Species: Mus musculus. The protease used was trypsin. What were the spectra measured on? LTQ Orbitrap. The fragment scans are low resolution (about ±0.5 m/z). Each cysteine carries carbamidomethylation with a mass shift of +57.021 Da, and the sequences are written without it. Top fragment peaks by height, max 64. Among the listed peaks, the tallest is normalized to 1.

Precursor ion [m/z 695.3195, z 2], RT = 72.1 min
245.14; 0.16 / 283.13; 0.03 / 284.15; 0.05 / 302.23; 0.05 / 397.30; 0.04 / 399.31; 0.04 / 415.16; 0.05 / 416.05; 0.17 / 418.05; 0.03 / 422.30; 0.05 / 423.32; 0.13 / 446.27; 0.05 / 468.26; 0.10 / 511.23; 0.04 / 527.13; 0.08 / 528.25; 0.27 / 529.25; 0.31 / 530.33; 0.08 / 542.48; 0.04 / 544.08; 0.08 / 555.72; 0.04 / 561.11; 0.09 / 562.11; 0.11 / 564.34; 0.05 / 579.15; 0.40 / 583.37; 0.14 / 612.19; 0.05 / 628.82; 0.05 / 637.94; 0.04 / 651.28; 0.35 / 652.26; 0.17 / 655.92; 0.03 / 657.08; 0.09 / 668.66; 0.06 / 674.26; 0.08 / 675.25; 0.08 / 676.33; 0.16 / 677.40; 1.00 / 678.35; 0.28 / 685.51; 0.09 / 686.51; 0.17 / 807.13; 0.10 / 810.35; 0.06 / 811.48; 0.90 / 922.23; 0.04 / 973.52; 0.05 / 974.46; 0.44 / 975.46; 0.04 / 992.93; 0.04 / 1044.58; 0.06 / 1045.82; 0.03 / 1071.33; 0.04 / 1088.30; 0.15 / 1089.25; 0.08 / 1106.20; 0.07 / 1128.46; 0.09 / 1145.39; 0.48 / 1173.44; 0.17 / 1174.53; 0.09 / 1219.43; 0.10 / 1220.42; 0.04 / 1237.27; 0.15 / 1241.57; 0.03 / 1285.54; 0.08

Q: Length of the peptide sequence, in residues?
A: Residues: 12.

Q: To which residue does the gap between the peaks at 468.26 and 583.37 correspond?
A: The gap comes to 115.11. The residue that fits is aspartate (D), residue mass 115.03.

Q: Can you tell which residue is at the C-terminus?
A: Lysine, K.

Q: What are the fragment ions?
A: 245.14 b2, 302.23 b3, 397.30 y3, 416.05 b4, 468.26 y4, 561.11 b5-H2O, 562.11 b5-NH3, 579.15 b5, 583.37 y5, 637.94 y11²⁺, 674.26 b6-H2O, 686.51 precursor-H2O²⁺, 807.13 b7, 811.48 y7, 922.23 b8, 974.46 y8, 1071.33 y9-NH3, 1088.30 y9 or b10-H2O, 1128.46 y10-NH3, 1145.39 y10, 1219.43 b11-H2O, 1237.27 b11

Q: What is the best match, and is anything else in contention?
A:
* DEGNYLDDALMK(+6.02)	firm, 99%